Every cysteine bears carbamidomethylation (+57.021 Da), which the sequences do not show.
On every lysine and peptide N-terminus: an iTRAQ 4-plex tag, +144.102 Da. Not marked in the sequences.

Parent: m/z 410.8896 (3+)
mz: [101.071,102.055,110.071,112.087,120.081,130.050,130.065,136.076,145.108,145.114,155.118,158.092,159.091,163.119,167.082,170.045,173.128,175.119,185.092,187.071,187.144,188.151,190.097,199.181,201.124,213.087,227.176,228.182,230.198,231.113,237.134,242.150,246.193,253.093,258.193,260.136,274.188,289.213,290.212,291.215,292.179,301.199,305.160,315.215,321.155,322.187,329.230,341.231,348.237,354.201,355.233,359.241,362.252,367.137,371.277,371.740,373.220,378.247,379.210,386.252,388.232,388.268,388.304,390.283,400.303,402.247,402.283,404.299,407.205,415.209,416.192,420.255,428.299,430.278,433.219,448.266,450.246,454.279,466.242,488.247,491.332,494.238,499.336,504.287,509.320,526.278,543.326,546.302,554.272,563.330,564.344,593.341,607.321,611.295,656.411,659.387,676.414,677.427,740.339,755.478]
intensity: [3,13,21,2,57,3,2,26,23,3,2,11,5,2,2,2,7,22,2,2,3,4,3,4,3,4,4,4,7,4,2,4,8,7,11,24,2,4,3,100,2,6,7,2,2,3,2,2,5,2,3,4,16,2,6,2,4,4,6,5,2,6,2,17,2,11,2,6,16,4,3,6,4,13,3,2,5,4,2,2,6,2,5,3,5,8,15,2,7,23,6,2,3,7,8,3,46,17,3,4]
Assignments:
Imm-E	102.055
Imm-F	120.081
whole tag	145.108
b1	260.136
y1-NH3	274.188
y1	291.215
a2	379.210
y2	390.283
b2	407.205
y3	491.332
a3	526.278
b3	554.272
b4	611.295
y5-H2O	659.387
b5	740.339
Match: DFFGETVK
Estimated confidence: very strong, 99%
Runners-up: none close
Chemical formula: C52[13C]6H87N11[15N]2O16
Explained intensity: 37%
Backbone bonds with an ion: 7 of 7
From protein: Glutathione S-transferase kappa 1 (Gstk1, Q9DCM2)
Location: 86-93
Taxon: Mus musculus
Neutral mass: 1229.647 Da

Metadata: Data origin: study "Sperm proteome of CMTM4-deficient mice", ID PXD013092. Taxonomy: Mus musculus. Digestion of the proteins employed trypsin. Spectra from Q Exactive.